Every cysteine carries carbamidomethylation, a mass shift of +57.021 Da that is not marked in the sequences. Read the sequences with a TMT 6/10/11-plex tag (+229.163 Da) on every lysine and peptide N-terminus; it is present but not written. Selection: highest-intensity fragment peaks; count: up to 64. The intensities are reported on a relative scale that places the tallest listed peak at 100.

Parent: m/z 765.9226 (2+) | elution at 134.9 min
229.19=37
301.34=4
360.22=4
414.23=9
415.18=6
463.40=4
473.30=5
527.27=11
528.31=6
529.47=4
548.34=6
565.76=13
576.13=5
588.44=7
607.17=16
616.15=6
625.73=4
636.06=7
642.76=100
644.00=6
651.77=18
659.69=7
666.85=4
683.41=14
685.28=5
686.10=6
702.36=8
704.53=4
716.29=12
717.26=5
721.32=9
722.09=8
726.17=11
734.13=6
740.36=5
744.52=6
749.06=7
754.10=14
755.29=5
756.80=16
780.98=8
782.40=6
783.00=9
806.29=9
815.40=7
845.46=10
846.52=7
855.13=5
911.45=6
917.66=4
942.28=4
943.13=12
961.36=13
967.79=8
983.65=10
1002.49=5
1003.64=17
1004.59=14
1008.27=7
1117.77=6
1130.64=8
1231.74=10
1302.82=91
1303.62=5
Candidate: EASAQGPLFTAPL
Certainty: 99%
Formula: C67[13C]4H112N15[15N]O21; Matched intensity: 31%; Order taken from the database: E1-A4, G6-L8, P12-L13
Interpreted peaks:
229.19	y2
548.34	y5
588.44	b4
716.29	b5
717.26	b5 M+1
740.36	y7-H2O
756.80	p-H2O^2
815.40	y8
983.65	b8
1130.64	b9
1231.74	b10
1302.82	b11
1303.62	b11 M+1

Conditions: Taxon: Paratrimastix pyriformis. Sample details: material: cells; tmt channels: differential centrifugation subcellular fractions (LOPIT). Cleaved with trypsin. The peptide ions were fragmented by CID; the mass spectrometer was Orbitrap Fusion. Fragments were measured at unit resolution, so match them within 0.5 m/z.